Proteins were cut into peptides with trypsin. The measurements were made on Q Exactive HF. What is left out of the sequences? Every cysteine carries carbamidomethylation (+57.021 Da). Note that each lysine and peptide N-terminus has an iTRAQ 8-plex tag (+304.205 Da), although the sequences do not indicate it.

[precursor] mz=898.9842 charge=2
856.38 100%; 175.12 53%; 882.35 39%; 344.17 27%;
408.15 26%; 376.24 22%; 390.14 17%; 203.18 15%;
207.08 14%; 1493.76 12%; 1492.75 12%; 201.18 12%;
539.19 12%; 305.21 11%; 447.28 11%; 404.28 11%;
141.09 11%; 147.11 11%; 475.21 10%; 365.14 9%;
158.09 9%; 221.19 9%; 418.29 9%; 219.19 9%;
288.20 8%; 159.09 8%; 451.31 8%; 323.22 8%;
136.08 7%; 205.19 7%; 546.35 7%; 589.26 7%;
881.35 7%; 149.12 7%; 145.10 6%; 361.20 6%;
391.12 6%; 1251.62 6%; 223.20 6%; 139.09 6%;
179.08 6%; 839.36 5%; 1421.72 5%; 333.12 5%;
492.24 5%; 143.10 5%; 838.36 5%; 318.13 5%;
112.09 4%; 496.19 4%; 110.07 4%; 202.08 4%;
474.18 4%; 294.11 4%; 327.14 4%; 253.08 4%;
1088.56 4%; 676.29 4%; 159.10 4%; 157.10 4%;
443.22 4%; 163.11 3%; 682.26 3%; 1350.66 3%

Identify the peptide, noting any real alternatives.
AAVYNCVQLGELR 99%

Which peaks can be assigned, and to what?
112.09 immonium R-17 | 136.08 immonium Y | 158.09 y_1-17 | 175.12 y_1 | 288.20 y_2 | 376.24 b_1 | 447.28 b_2 | 546.35 b_3 | 1088.56 y_9 | 1251.62 y_10 | 1350.66 y_11 | 1421.72 y_12 | 1492.75 b_11-17 | 1493.76 b_11-17 13C

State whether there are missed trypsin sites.
It has none.

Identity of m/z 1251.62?
Peak m/z 1251.62 -> y_10: the last 10 residues (YNCVQLGELR), charge 1+.

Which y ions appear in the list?
y1, y2, y9, y10, y11 and y12.